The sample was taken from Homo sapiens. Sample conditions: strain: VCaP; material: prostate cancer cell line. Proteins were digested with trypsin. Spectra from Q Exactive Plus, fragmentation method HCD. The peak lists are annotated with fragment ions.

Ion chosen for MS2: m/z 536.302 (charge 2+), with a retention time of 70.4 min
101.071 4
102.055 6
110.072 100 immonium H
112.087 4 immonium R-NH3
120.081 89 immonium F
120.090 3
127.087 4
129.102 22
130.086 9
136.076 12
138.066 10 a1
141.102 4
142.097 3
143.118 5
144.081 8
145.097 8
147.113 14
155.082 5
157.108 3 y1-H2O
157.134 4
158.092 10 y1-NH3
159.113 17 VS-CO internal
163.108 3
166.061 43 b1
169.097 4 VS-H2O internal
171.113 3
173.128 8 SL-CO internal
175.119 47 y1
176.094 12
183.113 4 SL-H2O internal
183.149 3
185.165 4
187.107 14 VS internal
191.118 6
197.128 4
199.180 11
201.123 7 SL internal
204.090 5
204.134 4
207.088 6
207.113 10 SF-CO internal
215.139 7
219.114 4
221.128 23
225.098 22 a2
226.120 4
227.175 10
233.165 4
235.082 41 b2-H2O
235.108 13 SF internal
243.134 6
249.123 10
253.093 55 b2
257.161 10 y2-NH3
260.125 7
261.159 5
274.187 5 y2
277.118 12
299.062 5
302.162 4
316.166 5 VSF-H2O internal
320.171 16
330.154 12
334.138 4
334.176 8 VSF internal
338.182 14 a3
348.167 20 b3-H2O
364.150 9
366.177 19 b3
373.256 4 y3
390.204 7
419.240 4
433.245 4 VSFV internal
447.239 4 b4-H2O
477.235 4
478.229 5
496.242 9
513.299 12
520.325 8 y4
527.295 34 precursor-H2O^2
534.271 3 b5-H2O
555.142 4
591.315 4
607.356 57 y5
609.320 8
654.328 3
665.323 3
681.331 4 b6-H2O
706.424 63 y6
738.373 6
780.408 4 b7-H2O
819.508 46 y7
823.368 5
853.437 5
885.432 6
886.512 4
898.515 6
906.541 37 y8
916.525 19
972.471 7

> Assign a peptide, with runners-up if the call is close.
(+27.99)-HSLVSFVVR (prob. 90%)

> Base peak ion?
m/z: 110.072 | Ion: immonium H | Description: the immonium ion of histidine

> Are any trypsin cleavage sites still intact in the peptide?
There are none.

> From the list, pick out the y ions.
y1, y2, y3, y4, y5, y6, y7 and y8.

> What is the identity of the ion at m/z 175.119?
Peak at m/z 175.119, assigned y1: the last residue (R), charge 1+.